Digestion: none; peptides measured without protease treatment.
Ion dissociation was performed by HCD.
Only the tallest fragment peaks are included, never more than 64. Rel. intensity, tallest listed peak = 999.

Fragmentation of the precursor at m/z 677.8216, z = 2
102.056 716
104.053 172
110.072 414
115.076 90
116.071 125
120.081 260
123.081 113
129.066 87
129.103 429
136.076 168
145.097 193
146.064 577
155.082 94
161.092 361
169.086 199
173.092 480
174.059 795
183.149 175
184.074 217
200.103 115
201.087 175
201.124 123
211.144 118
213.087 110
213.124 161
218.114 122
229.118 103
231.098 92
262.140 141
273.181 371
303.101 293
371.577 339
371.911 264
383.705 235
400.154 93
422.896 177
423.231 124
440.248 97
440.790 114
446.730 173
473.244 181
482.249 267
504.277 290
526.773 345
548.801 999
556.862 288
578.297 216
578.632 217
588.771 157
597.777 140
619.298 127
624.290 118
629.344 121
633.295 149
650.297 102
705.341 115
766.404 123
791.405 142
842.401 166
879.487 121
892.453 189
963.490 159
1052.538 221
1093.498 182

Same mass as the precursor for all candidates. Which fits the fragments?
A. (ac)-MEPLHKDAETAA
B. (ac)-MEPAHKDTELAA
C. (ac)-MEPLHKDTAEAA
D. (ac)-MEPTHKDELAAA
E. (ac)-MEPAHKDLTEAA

Choice A ((ac)-MEPLHKDAETAA). Matched b and y ion counts: 13 for A, 9 for B, 11 for C, 8 for D and 9 for E.

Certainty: 99%
Fragment matches:
imm E	102.056
imm M	104.053
imm H	110.072
a1+	146.064
y2+	161.092
b1+	174.059
y3+	262.140
b2+	303.101
b3+	400.154
y10++	526.773
b10-H2O++	588.771
b10++	597.777
b11-H2O++	624.290
b11++	633.295
b5+	650.297
y7+	705.341
y8+	842.401
y10+	1052.538
b9+	1093.498